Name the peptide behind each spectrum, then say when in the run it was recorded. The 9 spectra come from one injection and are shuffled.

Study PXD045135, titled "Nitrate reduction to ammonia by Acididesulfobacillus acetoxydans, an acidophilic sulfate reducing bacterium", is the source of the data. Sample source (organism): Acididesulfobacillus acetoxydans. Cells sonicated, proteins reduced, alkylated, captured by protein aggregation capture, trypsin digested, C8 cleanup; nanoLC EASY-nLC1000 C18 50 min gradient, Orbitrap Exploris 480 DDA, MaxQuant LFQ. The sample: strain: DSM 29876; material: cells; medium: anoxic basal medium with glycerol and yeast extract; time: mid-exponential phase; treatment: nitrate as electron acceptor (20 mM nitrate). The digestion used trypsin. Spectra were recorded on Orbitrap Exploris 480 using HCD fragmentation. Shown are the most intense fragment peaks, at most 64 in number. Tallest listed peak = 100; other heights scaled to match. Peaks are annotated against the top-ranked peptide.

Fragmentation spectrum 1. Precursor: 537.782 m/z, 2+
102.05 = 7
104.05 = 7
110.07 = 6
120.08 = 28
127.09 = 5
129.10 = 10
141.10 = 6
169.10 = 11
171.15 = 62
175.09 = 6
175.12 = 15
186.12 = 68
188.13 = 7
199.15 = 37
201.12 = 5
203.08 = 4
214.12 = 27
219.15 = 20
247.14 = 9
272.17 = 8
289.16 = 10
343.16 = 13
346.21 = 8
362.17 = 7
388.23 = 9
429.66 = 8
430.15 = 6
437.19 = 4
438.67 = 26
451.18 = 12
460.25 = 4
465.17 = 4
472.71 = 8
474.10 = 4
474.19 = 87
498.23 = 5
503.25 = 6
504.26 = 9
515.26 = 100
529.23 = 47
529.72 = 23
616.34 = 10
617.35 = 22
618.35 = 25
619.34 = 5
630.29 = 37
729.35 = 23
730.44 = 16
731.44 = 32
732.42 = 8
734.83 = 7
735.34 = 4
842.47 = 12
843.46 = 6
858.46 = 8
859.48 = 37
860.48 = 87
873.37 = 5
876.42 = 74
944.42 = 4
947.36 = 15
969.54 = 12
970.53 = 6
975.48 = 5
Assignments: 515.26 (y4), 876.42 (y7), 171.15 (a2), 199.15 (b2), 630.29 (y5), 120.08 (immonium F), 729.35 (y6), 175.12 (y1), 289.16 (y2), 346.21 (b3), 362.17 (internal FVD), 102.05 (immonium E), 975.48 (y8), 498.23 (y4-NH3)
Top candidate: VVFVDPENR [probable]
Eluted at 18.7 min

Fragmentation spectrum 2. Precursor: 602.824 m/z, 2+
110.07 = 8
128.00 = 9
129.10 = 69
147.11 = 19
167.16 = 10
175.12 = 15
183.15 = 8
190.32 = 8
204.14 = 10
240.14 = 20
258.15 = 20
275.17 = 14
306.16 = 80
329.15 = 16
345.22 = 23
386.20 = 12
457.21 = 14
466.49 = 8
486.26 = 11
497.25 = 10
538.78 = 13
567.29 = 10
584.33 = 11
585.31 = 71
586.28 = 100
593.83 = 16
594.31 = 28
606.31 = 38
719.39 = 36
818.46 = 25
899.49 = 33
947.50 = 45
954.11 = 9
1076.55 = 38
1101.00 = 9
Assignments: 306.16 (y2), 947.50 (y8), 606.31 (y5), 1076.55 (y9), 719.39 (y6), 899.49 (b8), 594.31 (prec-NH3^2), 818.46 (y7), 258.15 (b2), 240.14 (b2-H2O), 593.83 (prec-H2O^2), 175.12 (y1), 538.78 (y9^2), 486.26 (b4)
Top candidate: KEEVIGKDMR [secure]
Eluted at 6.9 min

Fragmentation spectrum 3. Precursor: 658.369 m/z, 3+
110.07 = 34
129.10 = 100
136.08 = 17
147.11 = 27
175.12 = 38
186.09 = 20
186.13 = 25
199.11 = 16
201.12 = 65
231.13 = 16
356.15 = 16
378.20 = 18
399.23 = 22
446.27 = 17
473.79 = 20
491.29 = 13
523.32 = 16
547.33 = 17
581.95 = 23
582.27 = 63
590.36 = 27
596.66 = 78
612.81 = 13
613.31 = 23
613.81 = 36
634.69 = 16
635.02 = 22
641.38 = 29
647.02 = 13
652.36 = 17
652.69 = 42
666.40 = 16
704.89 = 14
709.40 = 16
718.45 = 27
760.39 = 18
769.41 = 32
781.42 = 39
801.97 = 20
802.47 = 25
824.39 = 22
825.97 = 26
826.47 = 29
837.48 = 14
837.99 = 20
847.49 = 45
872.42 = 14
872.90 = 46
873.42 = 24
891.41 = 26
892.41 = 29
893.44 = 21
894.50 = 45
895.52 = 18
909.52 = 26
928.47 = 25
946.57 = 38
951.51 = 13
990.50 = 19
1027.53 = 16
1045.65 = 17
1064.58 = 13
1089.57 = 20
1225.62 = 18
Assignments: 596.66 (y15^3), 894.50 (y15^2), 652.69 (prec-NH3^3), 781.42 (y6), 175.12 (y1), 110.07 (immonium H), 769.41 (y13^2), 826.47 (y14^2 iso1), 825.97 (y14^2), 909.52 (y7), 186.13 (b2), 652.36 (prec-H2O^3), 136.08 (immonium Y), 547.33 (y9^2), 666.40 (y5), 704.89 (y12^2), 1064.58 (b10)
Top candidate: GKHIEVTDALKDYVTKR [secure]
Eluted at 24.6 min

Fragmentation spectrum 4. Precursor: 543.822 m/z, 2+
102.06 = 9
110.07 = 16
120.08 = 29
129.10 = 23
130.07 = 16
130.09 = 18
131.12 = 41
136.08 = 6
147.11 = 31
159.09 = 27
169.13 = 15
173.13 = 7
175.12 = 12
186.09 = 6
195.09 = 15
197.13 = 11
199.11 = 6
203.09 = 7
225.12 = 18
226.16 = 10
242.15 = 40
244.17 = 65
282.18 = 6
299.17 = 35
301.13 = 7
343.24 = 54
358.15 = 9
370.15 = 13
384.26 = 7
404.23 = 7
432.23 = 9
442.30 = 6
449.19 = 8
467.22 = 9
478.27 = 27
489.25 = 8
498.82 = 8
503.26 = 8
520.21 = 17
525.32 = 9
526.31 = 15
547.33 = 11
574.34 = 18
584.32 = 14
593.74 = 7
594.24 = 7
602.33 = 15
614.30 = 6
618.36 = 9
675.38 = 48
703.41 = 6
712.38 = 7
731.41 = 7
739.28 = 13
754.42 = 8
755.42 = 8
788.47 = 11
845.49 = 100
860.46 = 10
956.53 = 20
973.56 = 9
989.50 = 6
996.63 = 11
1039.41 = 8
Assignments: 845.49 (y9), 244.17 (y2), 343.24 (y3), 675.38 (y7), 242.15 (b2), 299.17 (b3), 147.11 (y1), 120.08 (immonium F), 129.10 (y1-H2O), 956.53 (y10-NH3), 130.09 (y1-NH3), 225.12 (b2-NH3), 169.13 (internal VP-CO), 547.33 (y5), 788.47 (y8), 197.13 (internal VP), 226.16 (y2-H2O), 618.36 (y6), 186.09 (internal QG)
Top candidate: IQGIGAGFVPK [secure]
Likely interfering peptide: GHYHEDWNFVPVK (3+), giving 195.09 (b2), 358.15 (b3), 442.30 (y4), 703.41 (y6), 739.28 (b6), 1039.41 (b8)
Eluted at 23.8 min

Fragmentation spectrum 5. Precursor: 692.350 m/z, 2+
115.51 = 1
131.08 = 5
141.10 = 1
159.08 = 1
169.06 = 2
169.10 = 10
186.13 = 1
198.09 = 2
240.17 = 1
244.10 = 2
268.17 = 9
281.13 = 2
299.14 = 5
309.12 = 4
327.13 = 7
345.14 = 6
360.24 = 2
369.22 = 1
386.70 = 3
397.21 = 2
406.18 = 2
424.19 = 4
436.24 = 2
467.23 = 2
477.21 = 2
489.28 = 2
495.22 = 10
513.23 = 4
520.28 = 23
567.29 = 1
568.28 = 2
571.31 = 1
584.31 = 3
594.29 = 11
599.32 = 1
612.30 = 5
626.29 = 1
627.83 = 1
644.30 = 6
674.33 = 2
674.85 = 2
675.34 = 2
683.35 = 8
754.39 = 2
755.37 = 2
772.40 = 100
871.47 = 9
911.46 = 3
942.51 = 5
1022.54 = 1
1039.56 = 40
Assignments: 772.40 (y7), 1039.56 (y10), 520.28 (y10^2), 594.29 (b7-H2O), 495.22 (b6-H2O), 169.10 (internal PA), 871.47 (y8), 268.17 (internal PAV), 683.35 (prec-H2O^2), 327.13 (b4-H2O), 345.14 (b4), 612.30 (b7), 942.51 (y9), 513.23 (b6), 424.19 (b5-H2O), 386.70 (y7^2), 584.31 (a7), 755.37 (y7-NH3), 489.28 (y4), 675.34 (y6), 436.24 (y8^2), 360.24 (y3), 244.10 (b3), 169.06 (b2-H2O), 754.39 (y7-H2O), 159.08 (a2), 627.83 (y13^2), 1022.54 (y10-NH3), 626.29 (internal PGEEGR), 141.10 (internal PA-CO), 599.32 (y12^2), 369.22 (internal TPAV)
Top candidate: EGGTPAVPGEEGRK [secure]
Eluted at 7.7 min

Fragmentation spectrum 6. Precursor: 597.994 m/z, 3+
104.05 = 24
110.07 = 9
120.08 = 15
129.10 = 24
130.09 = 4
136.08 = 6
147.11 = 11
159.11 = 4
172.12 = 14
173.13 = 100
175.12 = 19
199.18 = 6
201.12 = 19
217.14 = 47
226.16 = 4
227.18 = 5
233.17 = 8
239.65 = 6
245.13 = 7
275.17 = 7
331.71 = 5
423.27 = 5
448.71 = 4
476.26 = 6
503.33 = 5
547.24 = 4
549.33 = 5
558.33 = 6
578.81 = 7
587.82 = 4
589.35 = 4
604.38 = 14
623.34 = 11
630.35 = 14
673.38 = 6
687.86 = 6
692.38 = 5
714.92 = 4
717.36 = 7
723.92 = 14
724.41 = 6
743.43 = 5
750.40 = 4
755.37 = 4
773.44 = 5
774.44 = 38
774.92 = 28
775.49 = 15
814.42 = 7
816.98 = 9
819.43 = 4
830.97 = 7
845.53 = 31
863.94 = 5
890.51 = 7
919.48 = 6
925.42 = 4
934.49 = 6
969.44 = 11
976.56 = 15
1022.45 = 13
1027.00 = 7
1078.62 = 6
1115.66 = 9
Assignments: 217.14 (a2), 129.10 (y1-H2O), 104.05 (immonium M), 120.08 (immonium F), 630.35 (y6), 147.11 (y1), 1115.66 (y10), 814.42 (b15-H2O^2), 830.97 (y15^2), 890.51 (y8), 245.13 (b2), 558.33 (y10^2), 673.38 (y12^2), 743.43 (y7), 549.33 (y10-H2O^2), 159.11 (y3^2), 130.09 (y1-NH3)
Top candidate: MITTTEPKFIPSEAVK [secure]
Eluted at 22.2 min

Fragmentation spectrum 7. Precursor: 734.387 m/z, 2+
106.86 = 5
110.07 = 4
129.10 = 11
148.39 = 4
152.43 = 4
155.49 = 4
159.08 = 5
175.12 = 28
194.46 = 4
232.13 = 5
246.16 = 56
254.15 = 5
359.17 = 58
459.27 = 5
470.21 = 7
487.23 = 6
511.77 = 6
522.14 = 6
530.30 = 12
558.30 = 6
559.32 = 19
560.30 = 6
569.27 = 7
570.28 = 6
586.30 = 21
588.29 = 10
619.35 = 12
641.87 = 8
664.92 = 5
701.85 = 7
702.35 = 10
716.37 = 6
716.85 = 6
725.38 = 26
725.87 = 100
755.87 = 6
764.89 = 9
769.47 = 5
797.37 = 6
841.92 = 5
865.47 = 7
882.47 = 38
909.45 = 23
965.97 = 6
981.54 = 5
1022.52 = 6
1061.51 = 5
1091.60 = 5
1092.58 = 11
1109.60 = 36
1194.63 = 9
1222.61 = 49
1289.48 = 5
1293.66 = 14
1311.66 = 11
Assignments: 725.87 (prec-NH3^2), 359.17 (b3), 246.16 (y2), 1222.61 (b11), 882.47 (y8), 1109.60 (y10), 175.12 (y1), 725.38 (prec-H2O^2), 909.45 (b8), 586.30 (b5), 559.32 (y5), 1293.66 (b12), 1311.66 (y12), 1092.58 (y10-NH3), 470.21 (b4-NH3), 569.27 (b5-NH3), 558.30 (a5), 487.23 (b4), 1022.52 (b9), 511.77 (b9^2), 1091.60 (y10-H2O), 981.54 (y9)
Top candidate: RSDQVPPEIAEAR [secure]
Eluted at 13.2 min

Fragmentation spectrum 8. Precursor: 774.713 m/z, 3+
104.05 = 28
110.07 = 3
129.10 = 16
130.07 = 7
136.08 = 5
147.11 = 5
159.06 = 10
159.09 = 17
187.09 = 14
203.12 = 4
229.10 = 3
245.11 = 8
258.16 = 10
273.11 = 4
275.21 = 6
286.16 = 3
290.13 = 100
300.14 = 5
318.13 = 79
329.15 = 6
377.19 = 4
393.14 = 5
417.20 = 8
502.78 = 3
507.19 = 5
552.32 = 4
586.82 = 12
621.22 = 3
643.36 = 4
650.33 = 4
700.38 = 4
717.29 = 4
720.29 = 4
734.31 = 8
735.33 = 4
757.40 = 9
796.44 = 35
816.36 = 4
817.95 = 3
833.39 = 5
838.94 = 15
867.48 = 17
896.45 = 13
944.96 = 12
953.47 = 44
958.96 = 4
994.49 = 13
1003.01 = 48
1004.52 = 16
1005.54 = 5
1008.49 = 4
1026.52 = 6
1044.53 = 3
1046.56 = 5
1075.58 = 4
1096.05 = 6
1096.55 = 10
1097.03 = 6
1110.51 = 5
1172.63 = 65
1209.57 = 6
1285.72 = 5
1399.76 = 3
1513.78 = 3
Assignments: 290.13 (a2), 318.13 (b2), 1172.63 (y11), 1003.01 (y18^2), 953.47 (y17^2), 796.44 (y7), 104.05 (immonium M), 867.48 (y8), 159.09 (immonium W), 129.10 (y1-H2O), 838.94 (y15^2), 994.49 (y18-NH3^2), 896.45 (y16^2), 944.96 (y17-NH3^2), 586.82 (y11^2), 1096.55 (y19^2 iso1), 258.16 (internal WV-CO), 757.40 (y14^2), 417.20 (b3), 275.21 (y2), 1096.05 (y19^2), 329.15 (internal VND), 1285.72 (y12), 393.14 (internal NDY), 136.08 (immonium Y), 147.11 (y1), 507.19 (internal NDYN), 650.33 (internal PFGGYK), 1075.58 (y10), 552.32 (y5), 700.38 (y13^2), 643.36 (y12^2), 377.19 (internal PAHA), 229.10 (internal NN), 286.16 (internal WV), 502.78 (y9^2), 110.07 (immonium H), 1399.76 (y13)
Top candidate: MWVNDYNNLPAHAPFGGYKK [secure]
Eluted at 26.1 min

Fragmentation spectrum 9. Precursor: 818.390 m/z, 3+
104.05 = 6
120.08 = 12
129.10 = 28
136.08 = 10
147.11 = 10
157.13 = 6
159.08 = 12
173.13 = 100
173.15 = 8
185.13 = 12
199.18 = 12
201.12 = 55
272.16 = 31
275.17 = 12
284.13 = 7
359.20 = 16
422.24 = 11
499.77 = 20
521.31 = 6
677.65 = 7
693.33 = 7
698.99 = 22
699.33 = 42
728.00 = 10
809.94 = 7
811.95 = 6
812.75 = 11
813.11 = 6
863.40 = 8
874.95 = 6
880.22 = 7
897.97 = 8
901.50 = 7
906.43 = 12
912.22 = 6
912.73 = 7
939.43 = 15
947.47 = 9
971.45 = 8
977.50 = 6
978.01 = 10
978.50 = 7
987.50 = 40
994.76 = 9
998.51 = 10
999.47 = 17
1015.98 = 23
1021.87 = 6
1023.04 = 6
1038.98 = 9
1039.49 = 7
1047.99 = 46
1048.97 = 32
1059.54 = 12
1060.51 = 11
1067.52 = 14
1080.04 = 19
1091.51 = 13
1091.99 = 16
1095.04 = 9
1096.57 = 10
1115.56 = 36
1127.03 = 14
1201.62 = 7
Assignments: 173.13 (a2), 201.12 (b2), 1047.99 (y19^2), 699.33 (y13-NH3^2), 272.16 (b3), 129.10 (y1-H2O), 999.47 (y18^2), 359.20 (b4), 939.43 (y9), 1127.03 (y21^2), 1067.52 (y10), 1091.51 (y20^2), 275.17 (y3), 120.08 (immonium F), 906.43 (y16^2), 185.13 (internal IA), 159.08 (internal AS), 422.24 (y4), 147.11 (y1), 136.08 (immonium Y), 728.00 (y20^3), 1038.98 (y19-H2O^2), 1039.49 (b10), 284.13 (internal PGE), 104.05 (immonium M), 521.31 (y5), 157.13 (internal IA-CO)
Top candidate: SIASPGESYFSM(+15.99)IKGMDDVFAGK [secure]
Eluted at 35.4 min